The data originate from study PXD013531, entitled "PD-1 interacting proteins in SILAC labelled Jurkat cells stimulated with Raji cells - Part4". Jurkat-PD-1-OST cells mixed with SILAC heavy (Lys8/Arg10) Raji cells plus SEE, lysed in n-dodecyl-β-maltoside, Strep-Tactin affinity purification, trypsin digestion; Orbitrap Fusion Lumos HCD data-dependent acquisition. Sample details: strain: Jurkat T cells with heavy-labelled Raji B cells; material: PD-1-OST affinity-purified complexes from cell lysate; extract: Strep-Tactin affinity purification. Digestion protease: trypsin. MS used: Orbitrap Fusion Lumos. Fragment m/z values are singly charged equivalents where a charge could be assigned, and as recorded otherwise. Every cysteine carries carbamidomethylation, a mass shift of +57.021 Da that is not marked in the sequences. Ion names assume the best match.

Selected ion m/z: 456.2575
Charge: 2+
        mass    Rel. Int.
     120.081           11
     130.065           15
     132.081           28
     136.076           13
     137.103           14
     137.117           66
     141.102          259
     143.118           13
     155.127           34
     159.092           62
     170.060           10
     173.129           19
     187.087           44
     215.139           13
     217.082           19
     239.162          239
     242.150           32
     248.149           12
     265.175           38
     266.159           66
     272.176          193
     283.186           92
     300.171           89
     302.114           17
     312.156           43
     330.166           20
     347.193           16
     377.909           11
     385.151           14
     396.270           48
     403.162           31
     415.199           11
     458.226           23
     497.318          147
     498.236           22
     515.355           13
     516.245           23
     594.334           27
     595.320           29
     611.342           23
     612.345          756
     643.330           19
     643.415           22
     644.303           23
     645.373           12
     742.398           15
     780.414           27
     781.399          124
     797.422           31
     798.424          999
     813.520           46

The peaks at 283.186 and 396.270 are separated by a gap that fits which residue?
They sit 113.084 apart, and that matches leucine or isoleucine (L/I) (residue mass 113.084).

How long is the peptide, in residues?
The peptide has 7 residues.

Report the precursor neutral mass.
Subtract 1.00728 from the m/z and multiply the result by 2: 910.500 Da.

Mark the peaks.
| m/z | ion |
|---|---|
| 798.424 | y6 |
| 612.345 | y5 |
| 272.176 | a2 |
| 497.318 | y4 |
| 781.399 | y6-17 |
| 283.186 | y2 |
| 300.171 | b2 |
| 266.159 | y2-17 |
| 137.117 | y1-18 |
| 159.092 | imm. W |
| 396.270 | y3 |
| 312.156 | internal-DTL-18 |
| 265.175 | y2-18 |
| 155.127 | y1 |
| 242.150 | internal-LQ |
| 403.162 | internal-WDT |
| 595.320 | y5-17 |
| 780.414 | y6-18 |
| 594.334 | y5-18 |
| 458.226 | internal-DTLQ |
| 516.245 | b4 |
| 498.236 | b4-18 |
| 330.166 | internal-DTL |
| 217.082 | internal-DT |
| 302.114 | internal-WD |
| 385.151 | internal-WDT-18 |
| 215.139 | internal-TL |
| 415.199 | b3 |

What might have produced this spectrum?
IWDTLQK[Label:13C(6)15N(2)]
Confidence: 0.99

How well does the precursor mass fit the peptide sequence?
That is an error of +0.1 ppm, since the calculated m/z is 456.2575.